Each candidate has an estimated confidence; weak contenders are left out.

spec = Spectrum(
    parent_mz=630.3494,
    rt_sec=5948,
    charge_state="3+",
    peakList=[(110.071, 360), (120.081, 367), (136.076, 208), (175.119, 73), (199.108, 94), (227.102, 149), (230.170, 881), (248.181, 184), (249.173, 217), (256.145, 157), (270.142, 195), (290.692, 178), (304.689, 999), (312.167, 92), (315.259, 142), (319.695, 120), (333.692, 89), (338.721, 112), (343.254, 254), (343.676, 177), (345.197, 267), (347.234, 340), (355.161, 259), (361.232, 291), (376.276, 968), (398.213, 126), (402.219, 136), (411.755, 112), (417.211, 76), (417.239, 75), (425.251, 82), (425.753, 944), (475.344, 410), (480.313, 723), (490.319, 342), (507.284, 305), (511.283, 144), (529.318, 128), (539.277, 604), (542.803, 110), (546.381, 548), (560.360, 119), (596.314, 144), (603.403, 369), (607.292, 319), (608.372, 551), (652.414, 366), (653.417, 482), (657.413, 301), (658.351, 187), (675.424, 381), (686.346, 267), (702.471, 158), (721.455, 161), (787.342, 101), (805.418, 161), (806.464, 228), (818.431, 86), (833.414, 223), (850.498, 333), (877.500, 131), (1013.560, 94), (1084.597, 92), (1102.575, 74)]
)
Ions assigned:
376.276 → y1 +K(tmt)
490.319 → y2 +N
603.403 → y3 +L
702.471 → y4 +V
345.197 → b1 +(tmt)-N(deam)
402.219 → b2 +G
539.277 → b3 +H
270.142 → b3(2+)
686.346 → b4 +F
343.676 → b4(2+)
833.414 → b5 +F
417.211 → b5(2+)
511.283 → a3
658.351 → a4
805.418 → a5
355.161 → PEQ internal
110.071 → imm. H
120.081 → imm. F
230.170 → whole tag
Proposed peptide: (tmt)-N(deam)GHFFPEQVLNK(tmt)
Confidence: 0.99
Molecular formula: C82[13C]8H135N19[15N]2O23; Calculated mass: 1888.0249 Da; Explained intensity: 35%; Cleavages seen: 9 of 11; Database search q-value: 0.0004; Observed mass: 1888.026 Da

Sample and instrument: The biological source of the sample is Mus musculus. Sample details: strain: C57BL/6J background; material: hippocampus; time: postnatal day 20; extract: total proteome (phospho-enrichment flow-through), high-pH reversed-phase fraction; tmt mix: 5 control and 5 Ndr1/2 double knockout hippocampi; fraction: high-pH fraction 4. Enzyme used for proteolysis: trypsin. Peptides were fragmented with HCD and the spectra were recorded on Orbitrap Eclipse.